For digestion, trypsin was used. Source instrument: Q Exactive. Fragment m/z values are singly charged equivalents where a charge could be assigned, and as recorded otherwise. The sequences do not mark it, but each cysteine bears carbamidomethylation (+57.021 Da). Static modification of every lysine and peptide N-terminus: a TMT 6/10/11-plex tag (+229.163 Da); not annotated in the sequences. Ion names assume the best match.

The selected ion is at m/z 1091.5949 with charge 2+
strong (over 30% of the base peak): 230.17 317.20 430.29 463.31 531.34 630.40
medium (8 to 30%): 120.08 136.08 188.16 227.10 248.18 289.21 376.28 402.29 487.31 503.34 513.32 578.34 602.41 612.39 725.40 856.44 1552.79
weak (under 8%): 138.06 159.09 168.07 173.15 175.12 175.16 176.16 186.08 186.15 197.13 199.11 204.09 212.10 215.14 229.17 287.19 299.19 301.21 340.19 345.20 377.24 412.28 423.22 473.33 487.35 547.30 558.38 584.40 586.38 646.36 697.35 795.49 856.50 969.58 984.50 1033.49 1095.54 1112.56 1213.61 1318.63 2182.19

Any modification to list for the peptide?
The answer is no.

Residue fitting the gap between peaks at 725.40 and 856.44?
It works out to 131.04, which fits methionine (M) (residue mass 131.04).

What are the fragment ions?
120.08 = F immonium; 197.13 = internal VP; 199.11 = internal PE-CO; 215.14 = internal LT; 227.10 = internal PE; 230.17 = tag ion; 289.21 = a1; 317.20 = b1; 340.19 = internal PEL; 376.28 = y1; 402.29 = a2; 412.28 = b2-H2O; 430.29 = b2; 463.31 = y2; 503.34 = a3; 513.32 = b3-H2O; 531.34 = b3; 578.34 = y3; 602.41 = a4; 612.39 = b4-H2O; 630.40 = b4; 697.35 = internal PELTQQ; 725.40 = y4; 856.44 = y5; 856.50 = b6; 969.58 = b7; 984.50 = y6; 1095.54 = y7-NH3; 1112.56 = y7; 1213.61 = y8; 1552.79 = y11; 2182.19 = p

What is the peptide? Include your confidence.
SLTVPELTQQMFDSK
Confidence: 99%